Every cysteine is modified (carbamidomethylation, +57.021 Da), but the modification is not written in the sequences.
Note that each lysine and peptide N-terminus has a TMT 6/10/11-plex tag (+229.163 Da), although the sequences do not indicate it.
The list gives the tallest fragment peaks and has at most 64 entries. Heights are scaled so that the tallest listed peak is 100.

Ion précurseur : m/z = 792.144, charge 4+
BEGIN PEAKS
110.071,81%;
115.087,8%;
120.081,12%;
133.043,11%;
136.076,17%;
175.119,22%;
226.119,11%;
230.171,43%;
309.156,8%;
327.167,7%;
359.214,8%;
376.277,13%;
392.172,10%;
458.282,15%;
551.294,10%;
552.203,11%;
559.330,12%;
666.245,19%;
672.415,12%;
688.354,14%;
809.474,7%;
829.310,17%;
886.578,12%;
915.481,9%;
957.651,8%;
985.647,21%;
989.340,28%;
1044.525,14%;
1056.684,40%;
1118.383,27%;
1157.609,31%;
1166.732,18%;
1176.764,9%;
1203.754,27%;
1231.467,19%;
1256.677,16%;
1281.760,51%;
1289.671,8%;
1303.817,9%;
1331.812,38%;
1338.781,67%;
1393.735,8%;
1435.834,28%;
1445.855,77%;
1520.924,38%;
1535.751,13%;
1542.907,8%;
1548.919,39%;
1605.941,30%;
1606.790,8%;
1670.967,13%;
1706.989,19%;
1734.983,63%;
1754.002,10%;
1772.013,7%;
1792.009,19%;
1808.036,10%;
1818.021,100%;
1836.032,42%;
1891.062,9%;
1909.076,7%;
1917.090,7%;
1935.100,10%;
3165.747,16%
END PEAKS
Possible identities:
#1 EVTLHKDGPLGETVLECYNCGCR [0.99]
PTMs: only the fixed ones
Explained intensity: 63%
Source protein: Regulator of nonsense transcripts 1 (UPF1, Q92900)
Organism: Homo sapiens
Precursor neutral mass: 3164.547 Da
Assigned peaks: 1818.021 is b13-H2O | 110.071 is imm. H | 1338.781 is b8 | 1734.983 is b12 | 1281.760 is b7 | 230.171 is cleaved tag | 1836.032 is b13 | 1548.919 is b10 | 1520.924 is a10 | 1605.941 is b11 | 1435.834 is b9 | 989.340 is y7 | 1118.383 is y8 | 175.119 is y1 | 666.245 is y5 | 1231.467 is y9 | 1706.989 is a12 | 1166.732 is b6 | 829.310 is y6 | 136.076 is imm. Y | 458.282 is b2 | 672.415 is b4 | 559.330 is b3 | 133.043 is imm. C(cam) | 552.203 is y4 | 1808.036 is a13 | 1935.100 is b14 | 392.172 is y3 | 359.214 is b1 | 809.474 is b5 | 1917.090 is b14-H2O

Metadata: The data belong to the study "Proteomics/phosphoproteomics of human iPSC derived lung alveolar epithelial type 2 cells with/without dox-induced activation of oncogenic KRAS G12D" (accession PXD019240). The sample was taken from Homo sapiens. The sample: strain: iPSC line with NKX2-1 GFP and SFTPC tdTomato reporters; material: iPSC-derived alveolar epithelial type 2 cells; genotype: doxycycline-inducible KRAS G12D in AAVS1; extract: whole proteome; tmt mix: doxycycline vs vehicle. Proteolysis: trypsin. Acquisition instrument: Q Exactive HF-X. Fragment m/z values are singly charged equivalents where a charge could be assigned, and as recorded otherwise.